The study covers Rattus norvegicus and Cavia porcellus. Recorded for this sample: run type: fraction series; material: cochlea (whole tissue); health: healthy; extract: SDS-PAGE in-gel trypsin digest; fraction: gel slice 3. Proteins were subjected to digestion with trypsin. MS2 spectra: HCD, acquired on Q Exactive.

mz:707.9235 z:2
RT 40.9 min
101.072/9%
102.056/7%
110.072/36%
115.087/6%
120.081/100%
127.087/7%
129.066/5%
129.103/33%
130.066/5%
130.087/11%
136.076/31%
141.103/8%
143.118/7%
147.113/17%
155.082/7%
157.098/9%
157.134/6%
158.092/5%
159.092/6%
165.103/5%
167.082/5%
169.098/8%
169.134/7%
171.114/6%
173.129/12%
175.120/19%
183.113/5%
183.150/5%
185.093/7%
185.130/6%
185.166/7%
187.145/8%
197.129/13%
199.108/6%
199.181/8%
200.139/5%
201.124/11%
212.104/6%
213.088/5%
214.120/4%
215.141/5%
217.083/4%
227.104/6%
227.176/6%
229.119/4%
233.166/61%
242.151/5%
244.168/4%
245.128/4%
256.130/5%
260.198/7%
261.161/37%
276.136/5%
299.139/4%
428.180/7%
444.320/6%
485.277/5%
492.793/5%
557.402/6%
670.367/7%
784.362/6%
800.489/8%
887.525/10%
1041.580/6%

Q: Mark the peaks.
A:
imm(F): 120.08
a2: 233.17
b2: 261.16
y1-H2O: 129.10
y1: 147.11
y1-NH3: 130.09
y9: 887.53
y8: 800.49
int(PSGAD): 428.18
y2: 260.20
y5: 557.40
y4: 444.32
y10++: 492.79

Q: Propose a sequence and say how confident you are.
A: {"LFLGPSGADIALLK": 0.99}

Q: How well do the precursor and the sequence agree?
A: Computed m/z 707.9189, giving +6.6 ppm error.

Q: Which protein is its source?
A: Plasminogen (PLG, H0VJK2, Cavia porcellus), residues 657 to 670.